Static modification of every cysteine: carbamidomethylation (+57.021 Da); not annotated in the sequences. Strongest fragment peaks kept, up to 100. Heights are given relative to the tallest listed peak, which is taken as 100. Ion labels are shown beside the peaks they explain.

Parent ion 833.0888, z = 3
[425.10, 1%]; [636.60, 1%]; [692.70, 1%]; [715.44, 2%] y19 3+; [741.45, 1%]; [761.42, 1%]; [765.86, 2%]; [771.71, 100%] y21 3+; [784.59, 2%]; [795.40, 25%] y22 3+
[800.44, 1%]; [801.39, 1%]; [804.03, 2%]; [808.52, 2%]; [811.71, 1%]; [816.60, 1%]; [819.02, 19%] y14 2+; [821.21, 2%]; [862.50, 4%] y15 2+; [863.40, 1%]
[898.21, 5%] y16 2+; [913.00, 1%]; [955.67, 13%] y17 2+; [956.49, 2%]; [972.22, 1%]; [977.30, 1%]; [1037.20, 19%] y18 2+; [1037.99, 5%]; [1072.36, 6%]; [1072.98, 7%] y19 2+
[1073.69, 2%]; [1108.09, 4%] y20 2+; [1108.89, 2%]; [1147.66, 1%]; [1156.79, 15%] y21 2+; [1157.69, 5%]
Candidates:
#1 [Carbamyl]-AAPAAYDASDTHLQILGKPVMER, probability 0.80
Precursor neutral mass: 2496.245 Da

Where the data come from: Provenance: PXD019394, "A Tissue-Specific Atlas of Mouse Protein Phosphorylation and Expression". The biological source of the sample is Mus musculus. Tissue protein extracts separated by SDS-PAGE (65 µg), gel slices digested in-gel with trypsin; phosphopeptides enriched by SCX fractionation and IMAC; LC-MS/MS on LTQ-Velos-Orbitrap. Sample details: run type: fraction series; material: testis; extract: phosphopeptides, SCX-IMAC enrichment; fraction: 9. The protein sample was treated with trypsin for digestion. Peptides were fragmented with CID. Fragment m/z values are accurate only to about 0.5.